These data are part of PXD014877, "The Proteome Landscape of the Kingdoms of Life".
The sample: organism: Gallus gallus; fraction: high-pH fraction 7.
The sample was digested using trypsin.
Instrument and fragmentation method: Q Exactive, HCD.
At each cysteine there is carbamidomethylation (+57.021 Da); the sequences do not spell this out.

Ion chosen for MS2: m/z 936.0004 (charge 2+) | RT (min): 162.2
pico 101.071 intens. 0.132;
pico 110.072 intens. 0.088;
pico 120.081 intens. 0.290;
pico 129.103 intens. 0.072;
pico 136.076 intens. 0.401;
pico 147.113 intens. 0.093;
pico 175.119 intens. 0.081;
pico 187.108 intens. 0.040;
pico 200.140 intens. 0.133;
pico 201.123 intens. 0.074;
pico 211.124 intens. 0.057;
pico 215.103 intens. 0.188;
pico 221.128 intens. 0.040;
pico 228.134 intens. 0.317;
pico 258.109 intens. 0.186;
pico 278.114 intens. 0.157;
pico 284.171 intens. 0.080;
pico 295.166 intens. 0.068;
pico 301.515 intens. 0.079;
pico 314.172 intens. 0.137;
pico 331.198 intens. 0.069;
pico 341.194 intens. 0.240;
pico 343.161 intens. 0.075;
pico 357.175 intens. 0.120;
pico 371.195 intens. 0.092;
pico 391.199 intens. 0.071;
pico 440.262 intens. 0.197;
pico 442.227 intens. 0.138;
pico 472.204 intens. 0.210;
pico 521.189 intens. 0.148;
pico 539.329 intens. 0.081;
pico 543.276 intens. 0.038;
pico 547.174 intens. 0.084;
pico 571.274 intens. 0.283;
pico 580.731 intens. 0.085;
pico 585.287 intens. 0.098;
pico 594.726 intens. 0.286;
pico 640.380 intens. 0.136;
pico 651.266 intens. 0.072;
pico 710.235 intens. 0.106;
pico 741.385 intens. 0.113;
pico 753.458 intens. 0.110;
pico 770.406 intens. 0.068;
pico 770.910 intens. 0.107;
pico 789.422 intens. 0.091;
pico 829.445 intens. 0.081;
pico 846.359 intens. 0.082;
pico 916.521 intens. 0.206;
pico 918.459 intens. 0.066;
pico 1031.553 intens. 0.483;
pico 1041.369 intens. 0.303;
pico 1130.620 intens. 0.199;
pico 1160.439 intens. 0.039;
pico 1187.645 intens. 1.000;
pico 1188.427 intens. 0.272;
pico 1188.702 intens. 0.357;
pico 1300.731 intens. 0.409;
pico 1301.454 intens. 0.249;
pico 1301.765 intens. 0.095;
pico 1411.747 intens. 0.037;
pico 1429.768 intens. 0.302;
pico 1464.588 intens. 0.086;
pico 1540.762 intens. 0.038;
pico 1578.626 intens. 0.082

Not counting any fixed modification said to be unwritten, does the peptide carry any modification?
None to report.

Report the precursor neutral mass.
It comes to 1869.986 Da, via (m/z − 1.00728) × 2.

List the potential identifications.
{"VDVQELGVDYLTVVGHK": "near certain, 99%"}

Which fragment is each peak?
101.07 Imm-Q
110.07 Imm-H
129.10 y1-H2O
136.08 Imm-Y
147.11 y1
187.11 a2
200.14 VQ-CO internal
201.12 TV internal
215.10 b2
228.13 VQ internal
258.11 QE internal
284.17 y2
314.17 b3
341.19 y3
343.16 DVQ internal
357.18 VQE internal
371.20 QEL internal
440.26 y4
442.23 b4
472.20 DVQE internal
539.33 y5
543.28 a5
571.27 b5
640.38 y6
741.39 b7
753.46 y7
770.41 y14-H2O^2
770.91 y14-NH3^2
916.52 y8
1031.55 y9
1130.62 y10
1187.65 y11
1300.73 y12
1411.75 y13-H2O
1429.77 y13

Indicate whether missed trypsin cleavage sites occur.
Zero missed sites.

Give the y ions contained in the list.
y1, y2, y3, y4, y5, y6, y7, y8, y9, y10, y11, y12 and y13.

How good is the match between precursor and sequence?
Calculated m/z 935.9991 implies an error of +1.4 ppm.

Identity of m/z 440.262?
It is y4 at m/z 440.262: the last 4 residues (VGHK), charge 1+.